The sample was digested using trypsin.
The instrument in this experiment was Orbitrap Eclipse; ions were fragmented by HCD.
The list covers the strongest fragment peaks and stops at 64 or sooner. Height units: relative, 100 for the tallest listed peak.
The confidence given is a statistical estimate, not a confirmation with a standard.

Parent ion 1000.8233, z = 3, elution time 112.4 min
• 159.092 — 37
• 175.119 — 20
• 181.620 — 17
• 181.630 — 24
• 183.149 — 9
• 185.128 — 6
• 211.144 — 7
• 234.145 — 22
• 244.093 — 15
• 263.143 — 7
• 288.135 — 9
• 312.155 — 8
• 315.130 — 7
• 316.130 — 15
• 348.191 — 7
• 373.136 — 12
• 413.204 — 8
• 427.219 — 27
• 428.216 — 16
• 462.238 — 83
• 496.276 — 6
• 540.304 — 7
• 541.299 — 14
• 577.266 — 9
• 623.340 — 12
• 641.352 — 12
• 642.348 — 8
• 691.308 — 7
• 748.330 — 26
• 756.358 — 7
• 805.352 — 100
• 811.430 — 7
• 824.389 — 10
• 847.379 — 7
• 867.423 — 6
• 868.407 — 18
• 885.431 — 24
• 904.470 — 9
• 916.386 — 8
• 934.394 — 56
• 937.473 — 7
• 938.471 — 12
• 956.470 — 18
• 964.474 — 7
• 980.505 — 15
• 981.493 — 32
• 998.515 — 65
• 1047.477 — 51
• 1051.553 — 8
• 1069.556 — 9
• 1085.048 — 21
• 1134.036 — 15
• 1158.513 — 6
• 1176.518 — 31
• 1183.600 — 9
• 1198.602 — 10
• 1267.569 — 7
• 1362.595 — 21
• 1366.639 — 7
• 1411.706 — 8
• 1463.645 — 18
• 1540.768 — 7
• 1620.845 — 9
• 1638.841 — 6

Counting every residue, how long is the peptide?
It contains 27 residues.

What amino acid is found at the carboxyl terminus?
Residue: lysine (K).

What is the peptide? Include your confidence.
IAENLTENIPITDLTWELEGGNDPMSK
How sure: confident
Competing matches: nothing close

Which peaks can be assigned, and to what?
{"159.092": "imm. W", "183.149": "int(IP-28)", "185.128": "b_2", "211.144": "int(IP)", "234.145": "y_2", "244.093": "int(EN)", "288.135": "int(TW)", "315.130": "int(AEN)", "316.130": "int(WE)", "427.219": "int(PITD)", "428.216": "b_4", "462.238": "y_4", "540.304": "int(PITDL)", "541.299": "b_5", "577.266": "y_5", "641.352": "int(PITDLT)", "642.348": "b_6", "691.308": "y_6", "748.330": "y_7", "805.352": "y_8", "867.423": "b_8-18", "868.407": "b_8-17", "885.431": "b_8", "916.386": "y_9-18", "934.394": "y_9", "980.505": "b_9-18", "981.493": "b_9-17", "998.515": "b_9", "1047.477": "y_10", "1158.513": "y_11-18", "1176.518": "y_11", "1362.595": "y_12", "1463.645": "y_13", "1620.845": "b_15-18"}